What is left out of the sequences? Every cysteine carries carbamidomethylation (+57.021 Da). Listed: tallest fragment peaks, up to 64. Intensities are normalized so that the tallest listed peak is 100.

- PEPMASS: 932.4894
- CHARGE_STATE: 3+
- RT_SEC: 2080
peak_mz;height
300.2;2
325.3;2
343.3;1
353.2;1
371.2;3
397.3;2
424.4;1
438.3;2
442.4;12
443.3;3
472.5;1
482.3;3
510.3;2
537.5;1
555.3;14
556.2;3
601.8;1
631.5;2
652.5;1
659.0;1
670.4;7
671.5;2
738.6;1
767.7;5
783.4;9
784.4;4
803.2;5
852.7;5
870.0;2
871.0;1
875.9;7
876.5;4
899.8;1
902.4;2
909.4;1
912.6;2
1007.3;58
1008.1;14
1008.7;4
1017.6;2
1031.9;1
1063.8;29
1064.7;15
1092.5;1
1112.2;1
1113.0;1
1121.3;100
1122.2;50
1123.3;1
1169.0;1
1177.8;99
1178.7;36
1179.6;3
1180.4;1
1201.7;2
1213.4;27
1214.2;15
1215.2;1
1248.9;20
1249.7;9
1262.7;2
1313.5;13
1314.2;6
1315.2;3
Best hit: AVEAAIDLPLVVAGCN(+0.98)NAEKDGDLLVK (low, 55%) / AVEAAIDLPLVVAGCNN(+0.98)AEKDGDLLVK (very low, 30%)
Same sequence; the site is what is uncertain.
Measured neutral mass: 2794.446 Da
Marked peaks (first sequence): 1121.3 is y21^2; 1177.8 is y22^2; 1007.3 is y19^2; 1063.8 is y20^2; 1213.4 is y23^2; 1248.9 is y24^2; 555.3 is b6; 1313.5 is y25^2; 442.4 is b5; 783.4 is b8; 670.4 is b7; 803.2 is y15^2; 852.7 is y16^2; 767.7 is y14^2; 784.4 is b8 isotope; 556.2 is b6 isotope; 443.3 is b5 isotope; 371.2 is b4; 1201.7 is y11; 300.2 is b3; 671.5 is b7 isotope

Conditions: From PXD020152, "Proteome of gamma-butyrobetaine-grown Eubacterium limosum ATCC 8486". Species: Eubacterium limosum. The protein sample was treated with trypsin for digestion. Instrument: Orbitrap Fusion. Low-resolution MS/MS; allow 0.5 m/z on fragment masses.